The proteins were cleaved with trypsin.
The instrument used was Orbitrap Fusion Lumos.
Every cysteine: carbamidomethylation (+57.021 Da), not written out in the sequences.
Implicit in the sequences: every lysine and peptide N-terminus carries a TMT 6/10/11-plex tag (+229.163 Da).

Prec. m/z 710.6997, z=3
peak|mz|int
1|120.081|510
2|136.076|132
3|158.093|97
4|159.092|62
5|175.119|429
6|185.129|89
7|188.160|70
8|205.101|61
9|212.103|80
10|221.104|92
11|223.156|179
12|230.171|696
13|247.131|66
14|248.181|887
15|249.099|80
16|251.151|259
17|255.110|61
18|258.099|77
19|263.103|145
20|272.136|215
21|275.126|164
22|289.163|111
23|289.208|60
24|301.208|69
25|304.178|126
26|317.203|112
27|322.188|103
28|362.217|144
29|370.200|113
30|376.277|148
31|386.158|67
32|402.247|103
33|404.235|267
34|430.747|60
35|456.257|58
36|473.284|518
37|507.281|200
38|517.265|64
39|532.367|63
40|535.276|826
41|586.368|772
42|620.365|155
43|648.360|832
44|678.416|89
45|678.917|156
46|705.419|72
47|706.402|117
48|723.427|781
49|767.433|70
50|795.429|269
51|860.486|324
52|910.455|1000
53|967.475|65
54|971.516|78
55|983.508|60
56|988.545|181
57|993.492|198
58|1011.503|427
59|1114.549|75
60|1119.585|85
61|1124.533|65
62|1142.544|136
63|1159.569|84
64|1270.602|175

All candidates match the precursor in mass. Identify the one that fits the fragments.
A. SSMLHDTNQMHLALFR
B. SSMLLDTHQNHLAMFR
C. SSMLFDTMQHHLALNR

Selected: C, SSMLFDTMQHHLALNR.

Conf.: 99%
Peak labels: b6 at 910.455, b4 at 648.360, b3 at 535.276, y6 at 723.427, y5 at 586.368, tag ion at 230.171, y4 at 473.284, immonium F at 120.081, y1 at 175.119, b7 at 1011.503, y7 at 860.486, b5 at 795.429, b2 at 404.235, internal HL at 251.151, y2-NH3 at 272.136, a3 at 507.281, b7-H2O at 993.492, y8 at 988.545, internal HL-CO at 223.156, b9 at 1270.602, internal HH at 275.126, a4 at 620.365, internal FD at 263.103, y6(2+) at 362.217, b8 at 1142.544, y6-NH3 at 706.402, b1 at 317.203, y2 at 289.163, internal HLA at 322.188, y3 at 402.247, y1-NH3 at 158.093, internal LA at 185.129, y9 at 1119.585, y8-NH3 at 971.516, a8 at 1114.549, a5 at 767.433, internal HH-CO at 247.131, b8-H2O at 1124.533, b3-H2O at 517.265, a7 at 983.508, y7(2+) at 430.747, a1 at 289.208, y4-NH3 at 456.257